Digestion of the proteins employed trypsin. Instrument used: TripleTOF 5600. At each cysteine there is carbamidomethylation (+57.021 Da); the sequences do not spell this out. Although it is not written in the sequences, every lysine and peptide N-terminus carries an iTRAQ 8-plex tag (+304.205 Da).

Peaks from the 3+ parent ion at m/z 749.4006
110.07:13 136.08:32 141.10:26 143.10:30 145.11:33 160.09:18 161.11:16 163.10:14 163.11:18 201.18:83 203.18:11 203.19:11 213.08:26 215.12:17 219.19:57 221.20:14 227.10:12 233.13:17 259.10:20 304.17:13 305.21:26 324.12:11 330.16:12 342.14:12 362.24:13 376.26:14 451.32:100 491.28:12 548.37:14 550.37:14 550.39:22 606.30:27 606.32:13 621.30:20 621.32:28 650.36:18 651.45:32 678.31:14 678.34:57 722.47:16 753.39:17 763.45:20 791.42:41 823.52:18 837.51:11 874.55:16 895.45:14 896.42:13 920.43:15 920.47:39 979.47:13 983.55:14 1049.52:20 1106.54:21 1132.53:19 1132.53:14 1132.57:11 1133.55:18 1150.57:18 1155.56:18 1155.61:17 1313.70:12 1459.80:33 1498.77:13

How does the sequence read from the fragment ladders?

The precursor appears at m/z 749.4006 with charge 3+; its neutral mass is 2245.180 Da.

The y ladder begins at 19.018 (water plus a proton) and is read from the C-terminus:
y1 451.32: +432.30 = K(+304.21)
y2 550.39: +99.07 = V
y3 651.45: +101.06 = T
y5 823.52: +172.07 = a mass that would fit A + T
y6 983.55: +160.03 = C(+57.02)
Subtracting the last y ion from MH+: 1262.64 = an unresolved gap

Beginning at a proton (1.007), read the b ions from the N-terminus:
b1 362.24: +361.23 = G with the terminal +304.21
b? 621.32: +259.08 = a mass that would fit C(+57.02) + V, or M + Q
b? 678.34: +57.02 = G
b? 791.42: +113.08 = L/I
b? 920.47: +129.05 = E
b? 1049.52: +129.05 = E
b? 1150.57: +101.05 = T

Across the two ladders, b 1150.57 to the complement of y 983.55: 113.07 = L/I

Putting the steps together: G(259.08 Da)GLEETLC(172.07 Da)TVK. This is not a full sequence. I and L are not distinguished.

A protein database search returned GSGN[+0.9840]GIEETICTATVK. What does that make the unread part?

259.08: SGN[+0.9840], 259.080 by calculation
172.07: TA, 172.085 by calculation
Calculated mass 2245.172 Da; observed 2245.180 Da.

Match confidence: 95%
Explained peaks: 362.24 b1, 451.32 y1, 550.39 y2, 621.32 b4, 651.45 y3, 678.34 b5, 722.47 y4, 791.42 b6, 823.52 y5, 920.47 b7, 983.55 y6, 1049.52 b8, 1132.53 b9-H2O, 1133.55 b9-NH3, 1150.57 b9